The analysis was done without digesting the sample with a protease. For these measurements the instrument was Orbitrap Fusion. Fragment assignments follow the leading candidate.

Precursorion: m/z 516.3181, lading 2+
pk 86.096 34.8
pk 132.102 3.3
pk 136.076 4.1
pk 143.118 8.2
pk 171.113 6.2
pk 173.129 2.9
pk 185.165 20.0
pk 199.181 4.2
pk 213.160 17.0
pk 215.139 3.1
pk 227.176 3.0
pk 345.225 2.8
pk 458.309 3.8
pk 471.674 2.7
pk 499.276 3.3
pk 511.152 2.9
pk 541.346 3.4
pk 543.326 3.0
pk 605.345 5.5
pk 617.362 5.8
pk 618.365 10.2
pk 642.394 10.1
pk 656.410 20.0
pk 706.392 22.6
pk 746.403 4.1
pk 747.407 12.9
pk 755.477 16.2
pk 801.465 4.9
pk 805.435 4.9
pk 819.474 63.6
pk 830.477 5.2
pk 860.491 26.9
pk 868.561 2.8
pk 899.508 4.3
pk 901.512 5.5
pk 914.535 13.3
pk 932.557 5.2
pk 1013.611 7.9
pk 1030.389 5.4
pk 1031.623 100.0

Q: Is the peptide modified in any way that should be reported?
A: Yes. On the peptide: oxidation on M5.

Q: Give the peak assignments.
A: 86.10 Imm-L/I | 185.17 a2 | 213.16 b2 | 345.23 y3 | 458.31 y4 | 541.35 y5-64 | 605.35 y5 | 642.39 y6-64 | 706.39 y6 | 755.48 y7-64 | 801.47 y7-18 | 819.47 y7 | 868.56 y8-64 | 932.56 y8 | 1031.62 parent

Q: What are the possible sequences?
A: VLLTM[Oxidation]IARV
Confidence: very high, 99%